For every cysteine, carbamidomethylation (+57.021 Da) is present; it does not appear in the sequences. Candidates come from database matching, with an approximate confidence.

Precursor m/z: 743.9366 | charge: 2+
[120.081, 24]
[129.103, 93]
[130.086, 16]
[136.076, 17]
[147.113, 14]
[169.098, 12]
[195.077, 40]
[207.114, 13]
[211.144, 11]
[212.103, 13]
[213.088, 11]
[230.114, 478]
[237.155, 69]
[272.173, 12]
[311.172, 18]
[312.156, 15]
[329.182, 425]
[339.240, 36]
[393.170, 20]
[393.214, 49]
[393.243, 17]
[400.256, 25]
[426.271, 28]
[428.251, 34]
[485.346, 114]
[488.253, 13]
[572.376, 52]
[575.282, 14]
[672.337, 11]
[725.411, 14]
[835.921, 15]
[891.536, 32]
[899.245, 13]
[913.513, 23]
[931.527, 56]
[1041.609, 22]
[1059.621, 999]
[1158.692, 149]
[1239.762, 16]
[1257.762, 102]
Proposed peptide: TQVVPAFTASPLKK
Chance of being right: 99%
Modified residues: none
Theoretical neutral mass: 1485.8555 Da
Precursor error: +2.1 ppm
Cleavages seen: 7 of 13
Protein match: AMP-binding enzyme (FUT82_16200, A0A0B7GZZ9)
Residues: 264-277
Residues the ladder does not order: T1-Q2, P5-A6, F7-A9, P11-K13
What each peak is: 147.113 = y1 +K | 485.346 = y4 +PLK | 572.376 = y5 +S | 891.536 = y8 +FTA | 1059.621 = y10 +PA | 1158.692 = y11 +V | 1257.762 = y12 +V | 230.114 = b2 +TQ | 329.182 = b3 +V | 428.251 = b4 +V | 129.103 = y1-H2O | 130.086 = y1-NH3 | 1041.609 = y10-H2O | 212.103 = b2-H2O | 213.088 = b2-NH3 | 311.172 = b3-H2O | 312.156 = b3-NH3 | 400.256 = a4 | 169.098 = int PA | 211.144 = int PL | 339.240 = int PLK | 426.271 = int SPLK | 488.253 = int PAFTA | 575.282 = int PAFTAS | 120.081 = immonium F

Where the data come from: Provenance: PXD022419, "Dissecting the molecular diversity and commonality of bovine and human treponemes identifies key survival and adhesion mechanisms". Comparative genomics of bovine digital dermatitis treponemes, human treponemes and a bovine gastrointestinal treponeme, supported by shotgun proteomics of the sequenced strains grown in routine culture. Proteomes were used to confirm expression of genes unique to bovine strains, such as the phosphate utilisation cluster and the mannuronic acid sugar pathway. Sample details: organism: Treponema phagedenis; material: cell pellet. Protease used: trypsin. Tandem mass spectra were obtained on Q Exactive.